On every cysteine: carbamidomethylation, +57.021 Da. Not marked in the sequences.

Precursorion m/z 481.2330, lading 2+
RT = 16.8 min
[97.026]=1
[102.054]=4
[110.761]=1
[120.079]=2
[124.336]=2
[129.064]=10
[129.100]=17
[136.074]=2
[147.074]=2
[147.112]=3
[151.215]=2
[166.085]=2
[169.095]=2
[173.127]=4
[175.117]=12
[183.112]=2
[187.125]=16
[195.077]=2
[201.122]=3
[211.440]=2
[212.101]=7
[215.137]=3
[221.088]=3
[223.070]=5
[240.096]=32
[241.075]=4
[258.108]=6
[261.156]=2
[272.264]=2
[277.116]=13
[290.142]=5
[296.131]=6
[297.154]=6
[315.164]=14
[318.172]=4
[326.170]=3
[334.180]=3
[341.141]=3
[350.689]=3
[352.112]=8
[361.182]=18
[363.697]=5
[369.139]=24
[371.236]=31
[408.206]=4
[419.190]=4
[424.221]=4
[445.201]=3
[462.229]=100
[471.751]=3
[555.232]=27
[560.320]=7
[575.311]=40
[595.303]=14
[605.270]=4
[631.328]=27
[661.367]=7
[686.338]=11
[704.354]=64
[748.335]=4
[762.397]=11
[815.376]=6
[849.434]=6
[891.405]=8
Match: EQEITADR
Conf.: 0.99
Not ruled out: none in contention
Molecular formula: C38H64N12O17
Precursor error: +0.2 ppm
Bonds covered: 6 of 7
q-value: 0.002
Protein: LD07988p (Dmel\CG8578, Q9VXN3)
Residues: 58-65
Neutral mass: 960.451 Da
Order not fixed by the main ion series: E1-Q2
Assignments:
[97.026]=1 ?
[102.054]=4 a1
[110.761]=1 ?
[120.079]=2 ?
[124.336]=2 ?
[129.064]=10 ?
[129.100]=17 ?
[136.074]=2 ?
[147.074]=2 ?
[147.112]=3 ?
[151.215]=2 ?
[166.085]=2 ?
[169.095]=2 ?
[173.127]=4 ?
[175.117]=12 y1
[183.112]=2 ?
[187.125]=16 ?
[195.077]=2 ?
[201.122]=3 ?
[211.440]=2 ?
[212.101]=7 ?
[215.137]=3 IT internal
[221.088]=3 ?
[223.070]=5 ?
[240.096]=32 b2-H2O
[241.075]=4 ?
[258.108]=6 b2
[261.156]=2 ?
[272.264]=2 ?
[277.116]=13 ?
[290.142]=5 y2
[296.131]=6 ?
[297.154]=6 ?
[315.164]=14 ?
[318.172]=4 ?
[326.170]=3 ?
[334.180]=3 ?
[341.141]=3 ?
[350.689]=3 ?
[352.112]=8 ?
[361.182]=18 y3
[363.697]=5 ?
[369.139]=24 b3-H2O
[371.236]=31 ?
[408.206]=4 ?
[419.190]=4 ?
[424.221]=4 ?
[445.201]=3 y4-NH3
[462.229]=100 y4
[471.751]=3 ?
[555.232]=27 ?
[560.320]=7 ?
[575.311]=40 y5
[595.303]=14 ?
[605.270]=4 ?
[631.328]=27 ?
[661.367]=7 ?
[686.338]=11 y6-H2O
[704.354]=64 y6
[748.335]=4 ?
[762.397]=11 ?
[815.376]=6 y7-NH3
[849.434]=6 ?
[891.405]=8 ?

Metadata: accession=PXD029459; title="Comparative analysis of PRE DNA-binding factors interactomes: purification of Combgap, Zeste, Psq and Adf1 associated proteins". Source organism: Drosophila melanogaster. Experimental condition: strain: S2 cells; material: nuclear extract; extract: immunoprecipitation eluate. The protease here was trypsin. Mass spectrometer: Orbitrap Fusion Lumos.